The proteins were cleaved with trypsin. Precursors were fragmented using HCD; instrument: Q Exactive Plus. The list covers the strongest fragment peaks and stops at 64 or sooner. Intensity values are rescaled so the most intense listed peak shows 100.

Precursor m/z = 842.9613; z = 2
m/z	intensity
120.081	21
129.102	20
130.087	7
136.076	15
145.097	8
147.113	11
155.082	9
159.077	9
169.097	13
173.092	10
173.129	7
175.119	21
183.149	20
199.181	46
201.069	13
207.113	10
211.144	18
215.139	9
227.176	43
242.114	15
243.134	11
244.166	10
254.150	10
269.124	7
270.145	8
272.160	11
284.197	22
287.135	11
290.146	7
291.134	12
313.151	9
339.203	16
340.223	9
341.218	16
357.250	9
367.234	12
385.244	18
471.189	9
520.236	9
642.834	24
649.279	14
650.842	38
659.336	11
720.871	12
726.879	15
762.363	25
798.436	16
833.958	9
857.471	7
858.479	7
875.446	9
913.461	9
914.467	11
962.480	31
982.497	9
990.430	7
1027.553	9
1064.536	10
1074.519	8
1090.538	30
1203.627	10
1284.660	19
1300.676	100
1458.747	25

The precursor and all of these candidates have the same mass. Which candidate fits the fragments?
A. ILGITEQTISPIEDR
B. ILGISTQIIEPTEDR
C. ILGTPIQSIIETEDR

The answer is ILGTPIQSIIETEDR, option C. Per candidate, the matched b and y ions number 5 for A, 6 for B and 15 for C.

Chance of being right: 99%
Assignments:
internal-GT: 159.08
y1: 175.12
internal-PI-CO: 183.15
a2: 199.18
internal-PI: 211.14
internal-IE-CO: 215.14
b2: 227.18
internal-IE: 243.13
internal-LGT-H2O: 254.15
internal-LGT: 272.16
b3: 284.20
y2: 290.15
internal-PIQ: 339.20
a4: 357.25
b4-H2O: 367.23
b4: 385.24
y4: 520.24
y5: 649.28
y11(2+): 650.84
y13-H2O(2+): 720.87
y6: 762.36
parent-H2O(2+): 833.96
y7: 875.45
y8: 962.48
y9: 1090.54
y10: 1203.63
y11: 1300.68
y13: 1458.75